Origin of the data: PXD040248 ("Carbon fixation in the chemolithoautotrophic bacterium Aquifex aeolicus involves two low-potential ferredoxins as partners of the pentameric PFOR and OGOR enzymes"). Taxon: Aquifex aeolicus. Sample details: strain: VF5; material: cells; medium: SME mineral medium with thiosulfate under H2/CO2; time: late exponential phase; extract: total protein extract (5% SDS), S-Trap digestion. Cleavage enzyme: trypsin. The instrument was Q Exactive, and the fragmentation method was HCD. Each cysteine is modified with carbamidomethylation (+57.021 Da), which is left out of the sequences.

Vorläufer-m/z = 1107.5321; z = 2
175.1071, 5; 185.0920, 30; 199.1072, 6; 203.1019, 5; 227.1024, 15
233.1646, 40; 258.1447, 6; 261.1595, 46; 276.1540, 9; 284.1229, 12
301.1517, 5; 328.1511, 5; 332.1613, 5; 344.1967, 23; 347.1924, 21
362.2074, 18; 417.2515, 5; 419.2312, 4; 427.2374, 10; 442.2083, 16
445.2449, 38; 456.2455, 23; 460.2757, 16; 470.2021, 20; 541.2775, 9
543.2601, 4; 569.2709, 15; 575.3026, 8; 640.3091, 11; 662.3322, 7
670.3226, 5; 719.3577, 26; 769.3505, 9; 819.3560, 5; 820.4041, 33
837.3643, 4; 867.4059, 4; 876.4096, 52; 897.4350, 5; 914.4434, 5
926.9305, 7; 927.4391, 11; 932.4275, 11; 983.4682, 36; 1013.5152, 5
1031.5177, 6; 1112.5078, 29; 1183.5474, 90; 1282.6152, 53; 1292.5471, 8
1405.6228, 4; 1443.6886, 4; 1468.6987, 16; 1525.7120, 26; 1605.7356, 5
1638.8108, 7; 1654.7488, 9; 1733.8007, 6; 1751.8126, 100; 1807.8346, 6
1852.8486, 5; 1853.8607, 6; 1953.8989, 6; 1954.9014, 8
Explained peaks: {"y2": 276.1540, "y3": 347.1924, "y4": 460.2757, "y5": 575.3026, "y6": 662.3322, "y7": 719.3577, "y8": 820.4041, "y9": 983.4682, "y10": 1112.5078, "y11": 1183.5474, "y12": 1282.6152, "y13": 1468.6987, "y14": 1525.7120, "y15": 1654.7488, "y16": 1751.8126, "y16(2+)": 876.4096, "y17": 1852.8486, "y17(2+)": 926.9305, "y18": 1953.8989, "b2": 261.1595, "b3": 362.2074, "b9": 1031.5177, "y2-18": 258.1447, "y16-18": 1733.8007, "y16-18(2+)": 867.4059, "b3-18": 344.1967, "b4-18": 445.2449, "b8-18": 914.4434, "b9-18": 1013.5152, "a2": 233.1646, "int(TT-28)": 175.1071, "int(TT-18)": 185.0920, "int(TP)": 199.1072, "int(TT)": 203.1019, "int(PE)": 227.1024, "int(PEG)": 284.1229, "int(TPE)": 328.1511, "int(PEGW)": 470.2021, "int(PEGWV)": 569.2709, "int(PEGWVA)": 640.3091, "y17(2+)+i": 927.4391, "y17+i": 1853.8607, "y18+i": 1954.9014}
Sequences that fit:
* LFTTPEGWVAEYTGSDIAEK | 0.99
Modified residues: none | Precursor mass error: -1.4 ppm | Intensity explained: 85% | Bonds covered: 17 of 19 | Taxon: Aquifex aeolicus | Residues the ladder does not order: L1-F2, E19-K20